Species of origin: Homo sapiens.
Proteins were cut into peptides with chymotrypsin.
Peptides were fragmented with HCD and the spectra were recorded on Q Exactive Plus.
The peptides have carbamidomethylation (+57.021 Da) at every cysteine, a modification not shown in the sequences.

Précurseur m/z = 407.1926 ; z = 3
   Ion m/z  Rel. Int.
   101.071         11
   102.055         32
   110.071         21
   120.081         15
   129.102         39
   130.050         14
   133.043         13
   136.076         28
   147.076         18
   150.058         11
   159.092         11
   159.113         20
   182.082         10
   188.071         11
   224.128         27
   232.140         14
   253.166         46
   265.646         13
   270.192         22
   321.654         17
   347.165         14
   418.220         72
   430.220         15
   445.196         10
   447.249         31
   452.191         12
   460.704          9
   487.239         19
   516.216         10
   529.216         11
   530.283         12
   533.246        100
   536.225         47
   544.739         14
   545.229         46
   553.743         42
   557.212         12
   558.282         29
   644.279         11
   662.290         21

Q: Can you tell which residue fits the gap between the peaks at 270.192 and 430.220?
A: The separation is 160.028, consistent with cysteine (C) with carbamidomethylation at residue mass 160.031.

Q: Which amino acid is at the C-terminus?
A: W (tryptophan).

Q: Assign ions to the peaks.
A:
| m/z | ion |
|---|---|
| 418.220 | y3 |
| 533.246 | y4 |
| 662.290 | y5 |
| 553.743 | y8^2+ |
| 270.192 | b2 |
| 430.220 | b3 |
| 558.282 | b4 |
| 516.216 | y4-17 |
| 644.279 | y5-18 |
| 544.739 | y8-18^2+ |
| 545.229 | y8-17^2+ |
| 253.166 | b2-17 |
| 530.283 | a4 |
| 445.196 | internal RCQ |
| 101.071 | immonium Q |
| 102.055 | immonium E |
| 133.043 | immonium C(cam) |
| 159.092 | immonium W |

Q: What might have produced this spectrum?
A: IRCQEN(+0.98)GRW
Chance of being right: 99%